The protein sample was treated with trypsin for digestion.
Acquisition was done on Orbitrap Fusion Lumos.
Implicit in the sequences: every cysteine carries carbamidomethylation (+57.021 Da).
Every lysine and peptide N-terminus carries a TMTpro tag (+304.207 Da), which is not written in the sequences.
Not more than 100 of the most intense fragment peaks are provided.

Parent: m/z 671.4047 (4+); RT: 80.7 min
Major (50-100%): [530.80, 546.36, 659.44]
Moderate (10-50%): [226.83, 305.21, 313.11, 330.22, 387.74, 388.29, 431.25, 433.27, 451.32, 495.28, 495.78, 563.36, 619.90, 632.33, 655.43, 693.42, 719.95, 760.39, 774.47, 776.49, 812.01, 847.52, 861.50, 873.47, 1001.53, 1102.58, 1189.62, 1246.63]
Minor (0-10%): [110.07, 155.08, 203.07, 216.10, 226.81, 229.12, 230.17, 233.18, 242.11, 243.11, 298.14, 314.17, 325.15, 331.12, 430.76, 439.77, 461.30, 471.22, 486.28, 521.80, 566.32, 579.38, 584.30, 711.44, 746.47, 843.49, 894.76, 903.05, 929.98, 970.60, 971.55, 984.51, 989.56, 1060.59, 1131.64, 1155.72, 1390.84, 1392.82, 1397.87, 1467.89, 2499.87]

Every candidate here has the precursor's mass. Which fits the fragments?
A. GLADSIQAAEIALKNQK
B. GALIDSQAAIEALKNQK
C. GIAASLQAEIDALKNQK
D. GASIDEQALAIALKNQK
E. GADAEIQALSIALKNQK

GALIDSQAAIEALKNQK, listed as B.

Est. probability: 0.99
Ion assignments:
mz,ion
546.36,b3
659.44,b4
719.95,y7(2+)
451.32,y1
774.47,b5
563.36,y4(2+)
776.49,y8(2+)
693.42,y3
619.90,y5(2+)
812.01,y9(2+)
655.43,y6(2+)
433.27,b2
847.52,y10(2+)
861.50,b6
305.21,whole tag
313.11,DSQ-H2O internal
216.10,SQ internal
579.38,y2
989.56,b7
229.12,ID internal
331.12,DSQ internal
1131.64,b9
1060.59,b8
711.44,y7-NH3(2+)
746.47,a5
314.17,AIE internal
843.49,b6-H2O
971.55,b7-H2O
203.07,DS internal
243.11,NQ internal